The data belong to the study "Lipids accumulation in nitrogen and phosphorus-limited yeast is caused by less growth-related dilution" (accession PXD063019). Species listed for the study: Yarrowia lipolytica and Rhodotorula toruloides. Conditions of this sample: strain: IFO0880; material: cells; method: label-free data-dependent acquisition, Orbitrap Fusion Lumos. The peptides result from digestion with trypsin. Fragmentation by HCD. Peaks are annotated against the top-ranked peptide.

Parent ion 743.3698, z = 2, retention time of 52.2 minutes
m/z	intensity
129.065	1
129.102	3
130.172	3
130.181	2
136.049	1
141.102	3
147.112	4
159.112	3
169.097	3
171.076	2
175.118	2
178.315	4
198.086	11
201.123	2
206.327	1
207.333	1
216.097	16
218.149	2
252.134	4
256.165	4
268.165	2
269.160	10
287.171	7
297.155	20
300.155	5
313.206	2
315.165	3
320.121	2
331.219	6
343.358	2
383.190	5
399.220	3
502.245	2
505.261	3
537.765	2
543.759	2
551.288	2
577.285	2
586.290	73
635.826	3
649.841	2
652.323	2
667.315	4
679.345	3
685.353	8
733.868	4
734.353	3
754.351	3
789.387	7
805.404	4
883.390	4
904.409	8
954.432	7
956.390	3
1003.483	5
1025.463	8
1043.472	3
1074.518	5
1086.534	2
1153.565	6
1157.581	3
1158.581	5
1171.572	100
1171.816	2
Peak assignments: 147.112 [y_1 +K]; 218.149 [y_2 +A]; 505.261 [y_5 +SEA]; 652.323 [y_6 +F]; 789.387 [y_7 +H]; 904.409 [y_8 +D]; 1003.483 [y_9 +V]; 502.245 [y_9 2+]; 1074.518 [y_10 +A]; 537.765 [y_10 2+]; 1171.572 [y_11 +P]; 586.290 [y_11 2+]; 635.826 [y_12 2+ +V]; 679.345 [y_13 2+ +S]; 129.065 [b_2 +GA]; 216.097 [b_3 +S]; 315.165 [b_4 +V]; 129.102 [y_1-H2O]; 201.123 [y_2-NH3]; 1153.565 [y_11-H2O]; 577.285 [y_11-H2O 2+]; 198.086 [b_3-H2O]; 297.155 [b_4-H2O]; 287.171 [a_4]; 141.102 [int(PA-CO)]; 169.097 [int(PA)]; 268.165 [int(VPA)]; 383.190 [int(PAVD)]; 667.315 [int(PAVDHF)]
Putative IDs:
* GASVPAVDHFSEAAK: high
Bond coverage: 11 of 14
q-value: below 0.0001
Precursor neutral mass: 1484.725 Da
Residues whose order the peaks leave open: G1-A2, S11-A13